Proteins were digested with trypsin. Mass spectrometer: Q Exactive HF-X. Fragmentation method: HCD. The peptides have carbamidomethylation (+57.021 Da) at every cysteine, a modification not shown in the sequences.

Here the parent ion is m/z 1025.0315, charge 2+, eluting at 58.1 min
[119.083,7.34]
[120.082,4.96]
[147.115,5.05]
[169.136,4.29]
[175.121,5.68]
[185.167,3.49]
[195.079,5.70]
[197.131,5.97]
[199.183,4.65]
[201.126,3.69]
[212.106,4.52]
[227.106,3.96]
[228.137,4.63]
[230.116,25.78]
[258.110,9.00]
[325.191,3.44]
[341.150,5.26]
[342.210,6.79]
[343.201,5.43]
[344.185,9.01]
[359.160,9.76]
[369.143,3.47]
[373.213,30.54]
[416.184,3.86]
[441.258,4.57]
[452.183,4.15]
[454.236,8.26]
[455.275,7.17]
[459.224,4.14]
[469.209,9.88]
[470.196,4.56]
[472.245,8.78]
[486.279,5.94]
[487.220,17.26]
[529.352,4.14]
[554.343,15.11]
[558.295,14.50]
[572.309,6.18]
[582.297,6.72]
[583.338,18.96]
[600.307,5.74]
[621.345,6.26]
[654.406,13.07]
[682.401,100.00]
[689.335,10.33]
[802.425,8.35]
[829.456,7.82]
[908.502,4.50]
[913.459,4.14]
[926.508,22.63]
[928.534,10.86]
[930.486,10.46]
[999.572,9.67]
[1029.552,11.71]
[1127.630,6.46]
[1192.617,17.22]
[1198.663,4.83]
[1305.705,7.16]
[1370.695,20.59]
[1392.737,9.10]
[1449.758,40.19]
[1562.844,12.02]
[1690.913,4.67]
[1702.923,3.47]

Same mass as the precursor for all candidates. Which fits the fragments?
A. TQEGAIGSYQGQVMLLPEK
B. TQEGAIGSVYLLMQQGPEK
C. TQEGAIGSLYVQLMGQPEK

The answer is TQEGAIGSLYVQLMGQPEK, option C. The matched b and y ions number 12 for A, 14 for B and 18 for C.

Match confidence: very strong
Interpreted peaks:
mz,ion
147.12,y1
201.13,internal SL
212.11,b2-H2O
227.11,internal PE
228.14,internal VQ
230.12,b2
258.11,internal QE
341.15,b3-H2O
359.16,b3
373.21,y3
416.18,b4
459.22,a5
469.21,b5-H2O
470.20,b5-NH3
487.22,b5
558.30,y5
572.31,a6
582.30,b6-H2O
600.31,b6
689.34,y6
802.43,y7
913.46,y8-NH3
930.49,y8
1029.55,y9
1192.62,y10
1305.71,y11
1392.74,y12
1449.76,y13
1562.84,y14
1690.91,y16